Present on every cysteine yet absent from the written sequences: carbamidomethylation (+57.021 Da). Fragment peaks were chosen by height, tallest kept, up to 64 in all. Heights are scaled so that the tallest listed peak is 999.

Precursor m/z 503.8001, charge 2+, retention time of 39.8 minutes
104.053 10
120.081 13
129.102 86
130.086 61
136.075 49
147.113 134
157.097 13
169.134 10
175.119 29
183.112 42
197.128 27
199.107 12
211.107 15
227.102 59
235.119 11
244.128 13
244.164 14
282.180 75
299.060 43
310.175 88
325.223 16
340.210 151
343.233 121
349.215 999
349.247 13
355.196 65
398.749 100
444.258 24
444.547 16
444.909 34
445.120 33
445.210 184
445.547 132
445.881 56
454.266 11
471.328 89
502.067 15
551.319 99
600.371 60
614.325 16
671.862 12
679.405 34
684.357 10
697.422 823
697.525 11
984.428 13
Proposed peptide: (pyro)-QVVPEKPVK
Certainty: 99%
Mods: cyclisation to pyroglutamate on the N-terminus; Chemical formula: C47H79N11O13; Calculated mass: 1005.5859 Da; Error: -0.2 ppm; Matched intensity: 80%; Bond coverage: 6 of 8; Residues the ladder does not order: Q1-V2, P7-V8
Ion assignments:
m/z 129.10: y1-18
m/z 130.09: y1-17
m/z 147.11: y1
m/z 169.13: int. VP-28
m/z 183.11: a2
m/z 197.13: int. VP
m/z 199.11: int. PE-28
m/z 211.11: b2
m/z 227.10: int. PE
m/z 282.18: a3
m/z 310.18: b3
m/z 325.22: y3-18
m/z 340.21: y6-18(2+)
m/z 343.23: y3
m/z 349.22: y6(2+)
m/z 355.20: int. PEK
m/z 398.75: y7(2+)
m/z 454.27: int. VPEK
m/z 471.33: y4
m/z 551.32: int. PEKPV
m/z 600.37: y5
m/z 697.42: y6

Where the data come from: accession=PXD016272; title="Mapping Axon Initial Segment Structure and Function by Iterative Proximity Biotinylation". Source organism: Rattus norvegicus. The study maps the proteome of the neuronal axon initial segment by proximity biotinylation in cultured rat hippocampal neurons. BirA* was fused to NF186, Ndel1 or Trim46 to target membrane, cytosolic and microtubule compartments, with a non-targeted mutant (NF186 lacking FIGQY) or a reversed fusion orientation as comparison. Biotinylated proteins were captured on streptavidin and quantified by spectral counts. Conditions of this sample: strain: Sprague-Dawley; material: primary hippocampal neurons; extract: streptavidin pull-down of biotinylated proteins. Cleaved with trypsin. Method used for fragmentation: HCD.